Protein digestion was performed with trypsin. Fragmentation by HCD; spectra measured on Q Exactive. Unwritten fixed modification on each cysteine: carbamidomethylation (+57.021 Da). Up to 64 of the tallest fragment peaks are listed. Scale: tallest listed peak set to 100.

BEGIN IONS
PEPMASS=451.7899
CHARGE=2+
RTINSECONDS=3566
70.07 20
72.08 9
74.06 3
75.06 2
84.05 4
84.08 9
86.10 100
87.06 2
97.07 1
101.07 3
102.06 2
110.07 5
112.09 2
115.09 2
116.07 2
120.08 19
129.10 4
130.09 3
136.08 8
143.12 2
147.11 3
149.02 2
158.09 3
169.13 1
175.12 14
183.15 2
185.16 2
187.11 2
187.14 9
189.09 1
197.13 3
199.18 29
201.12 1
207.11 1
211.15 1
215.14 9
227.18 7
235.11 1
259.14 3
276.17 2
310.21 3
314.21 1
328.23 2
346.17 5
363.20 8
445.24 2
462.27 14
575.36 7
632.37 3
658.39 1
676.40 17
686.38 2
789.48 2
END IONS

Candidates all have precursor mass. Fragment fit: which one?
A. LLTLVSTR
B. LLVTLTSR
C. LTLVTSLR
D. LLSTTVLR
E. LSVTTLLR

Selected: A, LLTLVSTR. b and y ions matched to peaks: 9 for A, 5 for B, 5 for C, 5 for D and 3 for E.

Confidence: 0.99
Assignments: 72.08 V immonium, 74.06 T immonium, 86.10 L/I immonium, 112.09 R-NH3 immonium, 158.09 y1-NH3, 175.12 y1, 187.11 internal VS, 187.14 internal LT-CO, 189.09 internal ST, 197.13 internal LT-H2O, 199.18 a2, 215.14 internal LT, 227.18 b2, 259.14 y2-NH3, 276.17 y2, 310.21 b3-H2O, 314.21 internal TLV, 328.23 b3, 346.17 y3-NH3, 363.20 y3, 445.24 y4-NH3, 462.27 y4, 575.36 y5, 658.39 y6-H2O, 676.40 y6, 789.48 y7